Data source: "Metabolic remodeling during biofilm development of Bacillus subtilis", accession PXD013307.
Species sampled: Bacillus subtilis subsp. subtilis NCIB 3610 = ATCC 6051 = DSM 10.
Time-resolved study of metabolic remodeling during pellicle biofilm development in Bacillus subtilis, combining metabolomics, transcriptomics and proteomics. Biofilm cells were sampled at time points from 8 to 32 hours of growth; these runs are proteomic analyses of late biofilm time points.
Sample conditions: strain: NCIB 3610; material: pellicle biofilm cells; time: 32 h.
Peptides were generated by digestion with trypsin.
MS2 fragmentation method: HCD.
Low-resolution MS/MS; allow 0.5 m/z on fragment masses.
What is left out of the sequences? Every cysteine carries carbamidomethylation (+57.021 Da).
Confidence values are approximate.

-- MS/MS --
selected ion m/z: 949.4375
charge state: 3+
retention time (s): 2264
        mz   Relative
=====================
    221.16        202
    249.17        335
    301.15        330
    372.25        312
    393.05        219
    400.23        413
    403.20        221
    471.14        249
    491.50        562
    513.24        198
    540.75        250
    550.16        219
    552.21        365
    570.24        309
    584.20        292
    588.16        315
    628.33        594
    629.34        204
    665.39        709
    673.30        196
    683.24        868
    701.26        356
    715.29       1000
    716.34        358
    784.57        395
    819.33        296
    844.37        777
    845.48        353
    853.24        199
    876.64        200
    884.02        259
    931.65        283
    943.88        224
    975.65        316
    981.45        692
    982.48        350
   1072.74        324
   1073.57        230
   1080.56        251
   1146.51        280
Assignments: 221.16 = b2 | 393.05 = b4 | 491.50 = y9++ | 513.24 = y5-H2O | 540.75 = y10++ or b16-H2O+++ | 588.16 = y17+++ | 628.33 = y6 | 629.34 = y6 13C | 715.29 = y7 | 716.34 = y7 13C | 784.57 = y15++ | 819.33 = b16++ | 844.37 = y8 | 845.48 = y8 13C | 853.24 = y16++ | 884.02 = b17++ | 975.65 = y19++ | 981.45 = y9 | 982.48 = y9 13C | 1072.74 = y21++ | 1080.56 = y10 | 1146.51 = y22++
ID: GYGDYFGHSTGHGLGMEVHESPGLSVR
Certainty: confident
Also possible: none
Mods: none
Formula: C124H180N36O40S
Theoretical neutral mass: 2845.2878 Da
Precursor error: +1.0 ppm
Explained intensity: 58%
Protein's organism: Bacillus subtilis
Residues the ladder does not order: G1-Y2, G3-D4, G7-H8, S9-T10, G13-M16, P22-R27